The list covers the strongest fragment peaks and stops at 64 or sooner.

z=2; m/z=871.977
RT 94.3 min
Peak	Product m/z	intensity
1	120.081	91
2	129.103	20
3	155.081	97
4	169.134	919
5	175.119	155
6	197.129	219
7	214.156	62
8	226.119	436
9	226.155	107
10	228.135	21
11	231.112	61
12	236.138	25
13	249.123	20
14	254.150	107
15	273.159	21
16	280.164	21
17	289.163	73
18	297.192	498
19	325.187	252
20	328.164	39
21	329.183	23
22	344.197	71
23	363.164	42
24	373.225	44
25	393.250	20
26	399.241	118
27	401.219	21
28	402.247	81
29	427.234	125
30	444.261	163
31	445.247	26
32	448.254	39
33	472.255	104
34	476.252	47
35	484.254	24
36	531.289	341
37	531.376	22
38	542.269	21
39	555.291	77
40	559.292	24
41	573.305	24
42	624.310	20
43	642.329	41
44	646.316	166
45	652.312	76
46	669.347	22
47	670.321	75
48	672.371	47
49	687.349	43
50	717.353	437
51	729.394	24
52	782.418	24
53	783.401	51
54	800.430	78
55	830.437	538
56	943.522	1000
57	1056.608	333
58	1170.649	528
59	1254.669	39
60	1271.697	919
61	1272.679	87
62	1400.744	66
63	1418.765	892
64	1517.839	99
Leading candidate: AGPVFTNILLADEINR
Assignment confidence: almost certain, 99%
Modified residues: none; Elemental formula: C78H127N21O24; Monoisotopic mass: 1741.9363 Da; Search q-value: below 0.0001; Precursor neutral mass: 1741.939 Da; Stretches of unproven order: A1-P3
Peak labels: 943.52 y8, 169.13 int. PV-CO, 1271.70 y11, 1418.77 y12, 830.44 y7, 1170.65 y10, 297.19 a4, 717.35 y6, 226.12 b3, 531.29 y4, 1056.61 y9, 325.19 b4, 197.13 int. PV, 646.32 y5, 444.26 a5, 175.12 y1, 254.15 int. GPV, 472.26 b5, 1517.84 y13, 155.08 int. GP, 120.08 immonium F, 402.25 y3, 800.43 b8, 555.29 b6-H2O, 670.32 b7-NH3, 289.16 y2, 344.20 int. PVF, 1400.74 y12-H2O, 231.11 int. FT-H2O, 783.40 b8-NH3, 476.25 int. FTNI, 672.37 int. PVFTNI, 687.35 b7, 363.16 int. FTN, 1254.67 y11-NH3, 445.25 int. PVFT, 559.29 int. PVFTN, 573.31 b6, 782.42 b8-H2O, 329.18 int. TNI, 228.14 int. NI, 401.22 int. GPVF, 249.12 int. FT

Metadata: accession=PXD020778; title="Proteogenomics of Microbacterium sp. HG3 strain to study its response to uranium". In terms of species, the sample is from Microbacterium sp. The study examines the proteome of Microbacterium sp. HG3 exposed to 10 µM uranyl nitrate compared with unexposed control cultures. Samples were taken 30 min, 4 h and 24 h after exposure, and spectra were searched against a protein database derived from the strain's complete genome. Experimental condition: strain: HG3. Peptides were produced with trypsin as the protease. These spectra were measured on Q Exactive HF.